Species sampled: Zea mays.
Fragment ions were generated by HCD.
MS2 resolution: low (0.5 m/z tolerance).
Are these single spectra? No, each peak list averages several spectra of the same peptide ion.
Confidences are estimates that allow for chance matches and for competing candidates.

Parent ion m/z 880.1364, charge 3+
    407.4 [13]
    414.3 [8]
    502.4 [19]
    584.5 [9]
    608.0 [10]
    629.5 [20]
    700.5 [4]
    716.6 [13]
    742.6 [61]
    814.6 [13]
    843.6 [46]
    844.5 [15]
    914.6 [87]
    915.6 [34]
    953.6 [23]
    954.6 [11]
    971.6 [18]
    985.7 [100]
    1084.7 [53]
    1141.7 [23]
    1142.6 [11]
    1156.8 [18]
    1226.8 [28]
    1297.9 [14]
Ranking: {"HAYSVALASAVAAEAAAVAAQAAAEVVR": 0.90}
Modified residues: none; Elemental formula: C115H188N34O37; Explained intensity: 87%; Stretches of unproven order: H1-A6, L7-A8, S9-A10, V11-A12, A13-E14, Q21-A24, E25-R28
Interpreted peaks: 407.4 -> b8²⁺; 502.4 -> y4; 629.5 -> b6; 742.6 -> b16²⁺; 843.6 -> y8; 844.5 -> y8 isotope; 914.6 -> y9; 915.6 -> y9 isotope; 953.6 -> b10-H2O or b21-H2O²⁺; 971.6 -> b10; 985.7 -> y10; 1084.7 -> y11; 1141.7 -> b12; 1142.6 -> b12 isotope; 1226.8 -> y13; 1297.9 -> y14